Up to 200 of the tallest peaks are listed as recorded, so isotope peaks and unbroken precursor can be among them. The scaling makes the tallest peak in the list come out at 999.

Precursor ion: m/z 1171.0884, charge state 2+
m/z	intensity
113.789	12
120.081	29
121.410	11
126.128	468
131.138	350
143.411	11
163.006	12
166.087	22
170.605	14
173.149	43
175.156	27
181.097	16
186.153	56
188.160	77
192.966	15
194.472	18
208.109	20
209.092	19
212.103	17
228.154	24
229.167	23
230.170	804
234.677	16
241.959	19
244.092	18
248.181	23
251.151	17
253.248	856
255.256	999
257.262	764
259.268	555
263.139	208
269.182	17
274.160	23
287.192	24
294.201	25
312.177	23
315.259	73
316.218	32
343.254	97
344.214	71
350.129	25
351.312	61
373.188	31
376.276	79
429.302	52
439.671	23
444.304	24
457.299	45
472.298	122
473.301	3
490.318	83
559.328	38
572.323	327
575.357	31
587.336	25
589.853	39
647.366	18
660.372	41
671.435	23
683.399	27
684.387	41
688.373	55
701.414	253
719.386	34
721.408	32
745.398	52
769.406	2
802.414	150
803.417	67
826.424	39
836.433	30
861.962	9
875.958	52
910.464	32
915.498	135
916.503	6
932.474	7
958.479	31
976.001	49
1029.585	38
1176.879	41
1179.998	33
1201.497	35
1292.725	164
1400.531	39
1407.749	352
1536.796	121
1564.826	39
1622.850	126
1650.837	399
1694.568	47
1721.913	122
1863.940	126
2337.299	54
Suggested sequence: [TMT6plex]-GGLDFTK[TMT6plex]DDENVNSQPF (confidence 99%)
Modifications: a TMT 6/10/11-plex tag on the N-terminus and a TMT 6/10/11-plex tag on K7; Theoretical neutral mass: 2340.1640 Da; Precursor mass error: -0.7 ppm; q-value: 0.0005; Measured neutral mass: 2340.162 Da; Peptide ends: one end was not made by the enzyme; Stretches of unproven order: T6-D8, V12-N13
Peak assignments: 166.087 y1, 263.139 y2, 287.192 b1, 344.214 b2, 457.299 b3, 572.323 b4, 719.386 b5, 1292.725 b8, 1407.749 b9, 1536.796 b10, 1650.837 b11, 1863.940 b13, 932.474 b13 2+, 976.001 b14 2+, 373.188 y3-H2O, 316.218 a2, 429.302 a3, 1622.850 a11, 721.408 internal DFTK[TMT6plex], 120.081 immonium F, 230.170 cleaved tag, 126.128 reporter ion, 131.138 reporter ion

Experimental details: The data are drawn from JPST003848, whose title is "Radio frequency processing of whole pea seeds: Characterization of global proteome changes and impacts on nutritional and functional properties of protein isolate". Source species: Lathyrus oleraceus subsp. oleraceus. Sample conditions: material: seed protein isolate. Proteolytic enzyme: trypsin. The data come from Q Exactive.